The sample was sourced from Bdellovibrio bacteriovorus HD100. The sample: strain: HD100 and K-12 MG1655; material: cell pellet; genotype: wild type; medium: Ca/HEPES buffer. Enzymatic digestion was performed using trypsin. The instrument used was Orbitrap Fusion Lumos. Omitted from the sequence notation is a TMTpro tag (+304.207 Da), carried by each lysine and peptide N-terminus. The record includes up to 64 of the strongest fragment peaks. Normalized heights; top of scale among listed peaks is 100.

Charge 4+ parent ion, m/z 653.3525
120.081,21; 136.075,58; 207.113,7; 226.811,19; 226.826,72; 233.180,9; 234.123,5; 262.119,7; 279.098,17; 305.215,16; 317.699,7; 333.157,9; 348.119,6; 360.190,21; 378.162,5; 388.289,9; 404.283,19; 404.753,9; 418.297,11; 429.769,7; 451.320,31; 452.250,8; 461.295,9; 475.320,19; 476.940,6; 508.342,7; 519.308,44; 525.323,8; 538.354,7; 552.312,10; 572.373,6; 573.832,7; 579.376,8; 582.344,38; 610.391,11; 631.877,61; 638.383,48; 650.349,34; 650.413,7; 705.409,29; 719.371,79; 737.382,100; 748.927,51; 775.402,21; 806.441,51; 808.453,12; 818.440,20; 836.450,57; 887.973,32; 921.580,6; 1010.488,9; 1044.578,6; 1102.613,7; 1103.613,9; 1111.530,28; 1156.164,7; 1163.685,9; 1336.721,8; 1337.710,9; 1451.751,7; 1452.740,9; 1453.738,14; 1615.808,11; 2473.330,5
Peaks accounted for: y1 (451.320); y4++ (404.753); y5 (921.580); y5++ (461.295); y6++ (525.323); y7 (1163.685); y7++ (582.344); y8++ (631.877); y9++ (705.409); y10++ (748.927); y11++ (806.441); y12++ (887.973); b1 (404.283); b2 (519.308); b3 (650.349); b4 (737.382); b5 (836.450); y7-NH3++ (573.832); b4-H2O (719.371); b5-H2O (818.440); a5 (808.453); internal-YD (279.098); F immonium (120.081); Y immonium (136.075); cleaved tag (305.215)
Candidate sequences:
- VDMSVYDSFVNQISNRK	near certain, 99%
PTMs: only the fixed ones
Theoretical neutral mass: 2609.3769 Da
Mass error: +1.5 ppm
Intensity explained: 63%
Backbone bonds with an ion: 14 of 16
Protein: Chemotaxis protein MotB (B9G79_03135, A0A1Z3N583)
Position in protein: 273-289